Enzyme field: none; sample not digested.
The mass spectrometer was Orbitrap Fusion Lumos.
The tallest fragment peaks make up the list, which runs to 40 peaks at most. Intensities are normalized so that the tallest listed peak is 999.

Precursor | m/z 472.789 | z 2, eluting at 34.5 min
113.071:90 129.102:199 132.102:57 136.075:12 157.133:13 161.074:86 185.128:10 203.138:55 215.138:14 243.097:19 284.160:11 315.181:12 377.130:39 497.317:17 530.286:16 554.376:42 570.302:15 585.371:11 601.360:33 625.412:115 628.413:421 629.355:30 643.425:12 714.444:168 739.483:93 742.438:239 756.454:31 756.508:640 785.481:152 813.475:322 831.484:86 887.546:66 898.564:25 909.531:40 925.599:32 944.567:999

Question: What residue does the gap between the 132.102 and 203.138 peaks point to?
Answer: Spacing 71.036 -> alanine (A), residue mass 71.037.

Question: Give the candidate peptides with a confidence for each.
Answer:
1. GMKGRVLAL [0.99]

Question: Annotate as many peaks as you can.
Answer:
132.10	y1
203.14	y2
628.41	y6
756.51	y7
887.55	y8
530.29	b5
629.36	b6
315.18	b6²⁺
742.44	b7
813.48	b8
185.13	y2-H2O
739.48	y7-NH3
161.07	a2
601.36	a6
714.44	a7
785.48	a8
944.57	p

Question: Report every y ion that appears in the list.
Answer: y1, y2, y6, y7 and y8.

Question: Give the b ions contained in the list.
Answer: b5, b6, b7 and b8.

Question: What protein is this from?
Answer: Heme A synthase COX15 (COX15, Q7KZN9), residues 179 to 187.